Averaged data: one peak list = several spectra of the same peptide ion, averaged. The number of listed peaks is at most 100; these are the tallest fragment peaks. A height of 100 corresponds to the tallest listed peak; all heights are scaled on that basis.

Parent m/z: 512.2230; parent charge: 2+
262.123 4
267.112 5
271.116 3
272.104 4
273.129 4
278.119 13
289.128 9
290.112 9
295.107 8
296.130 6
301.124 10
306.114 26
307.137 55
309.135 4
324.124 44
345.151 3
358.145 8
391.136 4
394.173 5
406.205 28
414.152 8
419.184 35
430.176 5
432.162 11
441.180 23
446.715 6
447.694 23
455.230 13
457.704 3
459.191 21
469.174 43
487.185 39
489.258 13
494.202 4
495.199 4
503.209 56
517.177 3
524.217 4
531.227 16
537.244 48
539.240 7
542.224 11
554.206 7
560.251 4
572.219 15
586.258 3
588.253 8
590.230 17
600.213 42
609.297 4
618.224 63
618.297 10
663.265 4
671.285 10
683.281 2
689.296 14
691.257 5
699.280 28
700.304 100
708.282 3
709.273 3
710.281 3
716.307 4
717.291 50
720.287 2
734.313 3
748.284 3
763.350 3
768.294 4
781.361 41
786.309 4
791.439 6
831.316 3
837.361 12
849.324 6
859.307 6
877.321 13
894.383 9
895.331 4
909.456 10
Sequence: EGHYMVC[Carbamidomethyl]K
Probability correct: 99%
Could also be: none
Modified residues: carbamidomethylation on C7
Calculated mass: 1022.4314 Da
Share of listed intensity explained: 75%
Bonds covered: 7 of 7
Residues the ladder does not order: none
Marked peaks: y5 at 700.304, b5 at 618.224, precursor-H2O(2+) at 503.209, y2 at 307.137, b6 at 717.291, y4 at 537.244, b3 at 324.124, b4-H2O at 469.174, b5-H2O at 600.213, b4 at 487.185, y6(2+) at 419.184, y3 at 406.205, b6-H2O at 699.280, b3-H2O at 306.114, y7(2+) at 447.694, a4 at 459.191, a5 at 590.230, HYMV internal at 531.227, a6 at 689.296, b7 at 877.321, y6 at 837.361, HYM internal at 432.162, HY internal at 301.124, y2-NH3 at 290.112, y7 at 894.383, y2-H2O at 289.128, YM internal at 295.107, GHY internal at 358.145, YMVC[Carbamidomethyl] internal at 554.206, b7-H2O at 859.307, a3 at 296.130, a7 at 849.324, YMV internal at 394.173, YM-CO internal at 267.112, HY-CO internal at 273.129, MVC[Carbamidomethyl] internal at 391.136, y5-NH3 at 683.281

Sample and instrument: The sample is from Zea mays. Method used for fragmentation: CID.